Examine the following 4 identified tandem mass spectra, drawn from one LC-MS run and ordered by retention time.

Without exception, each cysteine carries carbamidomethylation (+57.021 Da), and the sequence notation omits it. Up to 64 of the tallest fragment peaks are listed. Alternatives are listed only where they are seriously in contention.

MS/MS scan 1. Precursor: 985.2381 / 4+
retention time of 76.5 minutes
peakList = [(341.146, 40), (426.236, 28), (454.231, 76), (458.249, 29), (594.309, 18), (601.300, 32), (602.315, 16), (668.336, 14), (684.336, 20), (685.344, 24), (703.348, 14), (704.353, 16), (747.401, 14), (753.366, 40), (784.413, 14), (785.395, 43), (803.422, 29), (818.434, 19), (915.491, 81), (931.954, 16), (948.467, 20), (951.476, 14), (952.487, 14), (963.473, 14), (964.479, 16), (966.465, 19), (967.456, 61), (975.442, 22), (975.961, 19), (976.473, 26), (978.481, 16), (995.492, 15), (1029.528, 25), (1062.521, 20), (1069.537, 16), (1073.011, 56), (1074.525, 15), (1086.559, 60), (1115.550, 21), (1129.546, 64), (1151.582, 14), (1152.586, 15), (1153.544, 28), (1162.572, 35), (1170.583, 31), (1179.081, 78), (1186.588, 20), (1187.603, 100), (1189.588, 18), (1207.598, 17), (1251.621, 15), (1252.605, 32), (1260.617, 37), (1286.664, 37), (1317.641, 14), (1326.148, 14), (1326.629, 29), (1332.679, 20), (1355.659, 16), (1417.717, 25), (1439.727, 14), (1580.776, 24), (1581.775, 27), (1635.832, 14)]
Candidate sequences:
* YLSDHSFLVSQGDREQAPNLVYMVTGNPASDEIKR at M+1 (90%)
Explained peaks: y8++ = 458.25, y11++ = 594.31, y6 = 747.40, b20+++ = 753.37, y7 = 818.43, y8 = 915.49, b16++ = 931.95, b8 = 963.47, b8 13C = 964.48, b17++ = 967.46, y9 = 1029.53, b9 = 1062.52, y10-NH3 = 1069.54, b19++ = 1073.01, y10 = 1086.56, b20++ = 1129.55, y11-NH3 = 1170.58, b21++ = 1179.08, y11 = 1187.60, b22-H2O++ = 1251.62, b22++ = 1260.62, y12 = 1286.66, b23-NH3++ = 1317.64, b23++ = 1326.15, y13 = 1417.72, y14 = 1580.78, y14 13C = 1581.78

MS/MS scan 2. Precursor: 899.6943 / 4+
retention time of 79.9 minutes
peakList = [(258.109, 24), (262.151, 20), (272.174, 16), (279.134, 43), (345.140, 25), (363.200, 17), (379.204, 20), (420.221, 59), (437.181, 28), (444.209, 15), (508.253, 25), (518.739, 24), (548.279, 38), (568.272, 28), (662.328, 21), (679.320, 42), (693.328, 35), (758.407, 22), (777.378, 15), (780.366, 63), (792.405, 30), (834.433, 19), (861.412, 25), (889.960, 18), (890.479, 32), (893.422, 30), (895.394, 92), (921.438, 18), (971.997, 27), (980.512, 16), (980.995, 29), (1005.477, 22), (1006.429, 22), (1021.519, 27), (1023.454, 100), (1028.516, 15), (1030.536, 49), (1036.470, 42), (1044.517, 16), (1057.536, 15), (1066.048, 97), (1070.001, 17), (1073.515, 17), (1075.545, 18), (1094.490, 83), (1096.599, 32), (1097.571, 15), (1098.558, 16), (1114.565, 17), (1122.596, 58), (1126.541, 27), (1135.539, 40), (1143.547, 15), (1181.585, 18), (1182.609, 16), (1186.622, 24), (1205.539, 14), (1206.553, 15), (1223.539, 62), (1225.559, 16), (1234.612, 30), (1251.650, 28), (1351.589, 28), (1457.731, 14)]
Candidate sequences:
* AHAVEGQVEDVVGNLRQGTVALQEAQDTMQGTSR at M+1 (90%)
Explained peaks: int. QE = 258.11, y2 = 262.15, int. QDT = 345.14, y3 = 363.20, b4 = 379.20, y4 = 420.22, b5 = 508.25, b10++ = 518.74, y5 = 548.28, b11++ = 568.27, y6 = 679.32, b7 = 693.33, y7 = 780.37, b8 = 792.41, b24+++ = 834.43, y8 = 895.39, b9 = 921.44, b19-H2O++ = 972.00, b19++ = 981.00, y9-NH3 = 1006.43, b20-H2O++ = 1021.52, y9 = 1023.45, b20++ = 1030.54, b10 = 1036.47, b21-NH3++ = 1057.54, b21++ = 1066.05, y10 = 1094.49, b22++ = 1122.60, b11 = 1135.54, b23++ = 1186.62, y11 = 1223.54, b12 = 1234.61, y12 = 1351.59

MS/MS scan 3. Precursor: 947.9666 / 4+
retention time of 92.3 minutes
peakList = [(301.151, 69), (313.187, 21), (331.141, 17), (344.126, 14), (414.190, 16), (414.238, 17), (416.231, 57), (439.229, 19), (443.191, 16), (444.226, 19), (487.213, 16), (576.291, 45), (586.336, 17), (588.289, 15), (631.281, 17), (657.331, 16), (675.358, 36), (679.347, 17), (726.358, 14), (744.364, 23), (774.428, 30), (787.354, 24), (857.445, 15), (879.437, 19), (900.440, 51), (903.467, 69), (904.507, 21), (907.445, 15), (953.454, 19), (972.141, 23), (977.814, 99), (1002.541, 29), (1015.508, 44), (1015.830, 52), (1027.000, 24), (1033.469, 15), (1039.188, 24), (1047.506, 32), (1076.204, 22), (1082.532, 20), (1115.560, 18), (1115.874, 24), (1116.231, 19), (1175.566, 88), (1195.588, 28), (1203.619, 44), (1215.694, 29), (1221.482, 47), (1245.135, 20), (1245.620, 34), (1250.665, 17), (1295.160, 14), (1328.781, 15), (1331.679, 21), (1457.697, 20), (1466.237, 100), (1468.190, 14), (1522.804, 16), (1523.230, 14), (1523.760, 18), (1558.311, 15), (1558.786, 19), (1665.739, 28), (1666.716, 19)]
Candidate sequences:
* ISGWTQALPDMVVSHLFGKEEMQSNVEVVHTYR at M+1 (90%)
Explained peaks: int. TQA = 301.15, int. QAL = 313.19, int. SGW = 331.14, int. PDM = 344.13, int. TQAL = 414.24, a4 = 416.23, y3 = 439.23, b4 = 444.23, y4 = 576.29, y11-H2O++ = 657.33, y5 = 675.36, b7-H2O = 726.36, b7 = 744.36, y6 = 774.43, b8 = 857.45, y7 = 903.47, y16++ = 953.45, y25+++ = 977.81, y8 = 1002.54, y26+++ = 1015.51, y17++ = 1027.00, y27+++ = 1039.19, y29+++ = 1115.56, y20++ = 1195.59, y10 = 1203.62, y21++ = 1245.14, y11 = 1331.68, y25-NH3++ = 1457.70

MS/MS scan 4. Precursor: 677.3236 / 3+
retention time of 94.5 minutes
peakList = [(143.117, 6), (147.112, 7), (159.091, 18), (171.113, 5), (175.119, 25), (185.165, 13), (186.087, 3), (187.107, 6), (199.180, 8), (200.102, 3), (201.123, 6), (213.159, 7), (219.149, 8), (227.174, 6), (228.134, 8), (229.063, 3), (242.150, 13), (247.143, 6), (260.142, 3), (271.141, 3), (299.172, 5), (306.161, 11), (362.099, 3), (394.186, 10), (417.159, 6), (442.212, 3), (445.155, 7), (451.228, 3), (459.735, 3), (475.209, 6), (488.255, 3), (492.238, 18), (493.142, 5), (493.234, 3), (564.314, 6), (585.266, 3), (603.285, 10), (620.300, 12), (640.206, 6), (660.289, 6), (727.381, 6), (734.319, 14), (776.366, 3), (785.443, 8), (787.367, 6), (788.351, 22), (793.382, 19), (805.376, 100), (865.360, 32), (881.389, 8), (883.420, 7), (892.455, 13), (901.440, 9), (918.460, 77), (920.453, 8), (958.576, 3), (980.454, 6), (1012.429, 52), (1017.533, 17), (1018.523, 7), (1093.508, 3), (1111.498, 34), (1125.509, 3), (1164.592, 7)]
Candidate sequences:
* MKIDDMMFVLQGQWMR at M+1 (90%)
Explained peaks: W immonium = 159.09, y1 = 175.12, int. VL-CO = 185.17, int. QG = 186.09, int. VL = 213.16, int. FV-CO = 219.15, int. LQ = 242.15, int. FV = 247.14, b2 = 260.14, int. LQG = 299.17, y2 = 306.16, int. DDM = 362.10, y7-NH3++ = 451.23, y7++ = 459.74, y3-NH3 = 475.21, b4 = 488.26, y3 = 492.24, int. DDMM = 493.14, b5-H2O = 585.27, b5 = 603.29, y4 = 620.30, y5-NH3 = 660.29, b6 = 734.32, y6-NH3 = 788.35, y6 = 805.38, b7 = 865.36, y7-NH3 = 901.44, y7 = 918.46, b8 = 1012.43, y8 = 1017.53, b9 = 1111.50, y9 = 1164.59

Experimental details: Taxonomy: Homo sapiens. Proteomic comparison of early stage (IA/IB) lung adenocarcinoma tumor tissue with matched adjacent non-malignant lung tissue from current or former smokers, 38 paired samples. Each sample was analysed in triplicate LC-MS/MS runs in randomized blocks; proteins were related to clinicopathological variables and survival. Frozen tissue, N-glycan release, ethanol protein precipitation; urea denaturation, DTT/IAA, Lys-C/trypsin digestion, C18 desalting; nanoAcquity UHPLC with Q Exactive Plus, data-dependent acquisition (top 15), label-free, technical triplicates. Conditions of this sample: material: lung tissue; clinical group: adjacent non-malignant lung tissue; method: nanoLC-MS/MS, Q Exactive Plus, data-dependent, label-free. enzyme=trypsin. The method of fragmentation was HCD.